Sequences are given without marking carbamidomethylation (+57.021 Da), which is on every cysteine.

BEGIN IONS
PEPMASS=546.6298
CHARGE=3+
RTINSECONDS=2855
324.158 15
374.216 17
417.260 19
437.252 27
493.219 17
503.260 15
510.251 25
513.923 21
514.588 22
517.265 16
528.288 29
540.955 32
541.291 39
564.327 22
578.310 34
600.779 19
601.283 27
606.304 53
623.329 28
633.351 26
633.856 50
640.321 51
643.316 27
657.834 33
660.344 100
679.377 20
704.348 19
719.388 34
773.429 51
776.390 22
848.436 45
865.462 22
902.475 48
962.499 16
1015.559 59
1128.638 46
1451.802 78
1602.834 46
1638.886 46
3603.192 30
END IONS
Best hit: WSVHLIELDQNKR, probability 99%
Modified residues: none; Theoretical neutral mass: 1636.8685 Da; Precursor error: -0.6 ppm; Precursor neutral mass: 1636.868 Da; Order taken from the database: S2-V3, D9-Q10, N11-R13
Ion assignments: 417.260: y3, 437.252: int. SVHL, 510.251: b4, 528.288: y4-NH3, 540.955: prec-NH3+++, 541.291: prec-NH3+++ M+1, 623.329: b5, 633.351: y10++, 643.316: y5-NH3, 660.344: y5, 773.429: y6, 865.462: b7, 902.475: y7, 1015.559: y8, 1128.638: y9, 1451.802: y12

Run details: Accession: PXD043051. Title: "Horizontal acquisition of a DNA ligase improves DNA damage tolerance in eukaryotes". In terms of species, the sample is from Adineta vaga. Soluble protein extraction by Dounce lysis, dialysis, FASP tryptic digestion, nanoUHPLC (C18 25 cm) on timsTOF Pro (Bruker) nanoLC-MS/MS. The sample: material: whole animal soluble protein extract. Proteins were digested with trypsin. Mass spectrometer: timsTOF Pro.